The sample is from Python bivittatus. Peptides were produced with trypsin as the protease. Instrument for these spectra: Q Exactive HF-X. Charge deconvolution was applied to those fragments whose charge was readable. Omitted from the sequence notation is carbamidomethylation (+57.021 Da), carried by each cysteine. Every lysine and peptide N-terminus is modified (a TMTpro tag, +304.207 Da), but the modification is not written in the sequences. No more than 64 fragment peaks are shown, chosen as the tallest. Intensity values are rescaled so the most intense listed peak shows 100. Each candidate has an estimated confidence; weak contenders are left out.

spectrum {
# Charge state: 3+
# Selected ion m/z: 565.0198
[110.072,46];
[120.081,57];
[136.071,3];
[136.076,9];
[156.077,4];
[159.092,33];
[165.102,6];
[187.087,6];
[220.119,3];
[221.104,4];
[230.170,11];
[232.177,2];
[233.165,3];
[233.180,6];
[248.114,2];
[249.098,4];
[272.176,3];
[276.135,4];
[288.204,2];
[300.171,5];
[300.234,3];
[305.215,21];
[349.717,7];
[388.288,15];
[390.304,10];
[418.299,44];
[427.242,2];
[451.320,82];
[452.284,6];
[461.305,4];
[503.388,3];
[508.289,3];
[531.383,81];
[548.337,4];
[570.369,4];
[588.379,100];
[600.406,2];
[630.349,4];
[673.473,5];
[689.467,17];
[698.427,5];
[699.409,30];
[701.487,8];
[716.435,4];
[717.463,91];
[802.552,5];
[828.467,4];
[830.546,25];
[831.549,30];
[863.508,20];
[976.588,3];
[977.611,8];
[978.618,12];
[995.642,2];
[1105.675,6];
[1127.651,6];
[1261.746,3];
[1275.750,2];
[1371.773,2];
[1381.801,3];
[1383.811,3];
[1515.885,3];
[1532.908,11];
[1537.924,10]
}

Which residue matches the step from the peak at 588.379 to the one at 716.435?
The residue mass of glutamine (Q) is 128.059, which matches the gap of 128.056.

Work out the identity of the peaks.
{"y1": 451.32, "y2": 588.38, "y3": 716.44, "y4": 863.51, "y5": 976.59, "y7": 1275.75, "b1": 418.30, "b2": 531.38, "b3": 717.46, "b4": 830.55, "b5": 977.61, "b6": 1105.68, "y2-H2O": 570.37, "y3-H2O": 698.43, "y3-NH3": 699.41, "a1": 390.30, "a2": 503.39, "a3": 689.47, "a4": 802.55, "internal LW-CO": 272.18, "internal FQ": 276.14, "internal LW": 300.17, "immonium H": 110.07, "immonium F": 120.08, "immonium W": 159.09, "whole tag": 305.22}

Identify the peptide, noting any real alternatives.
#1 LLWLFQHK, secure

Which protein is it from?
Protein FAM180B (FAM180B, A0A9F2QZH8), residues 82 to 89.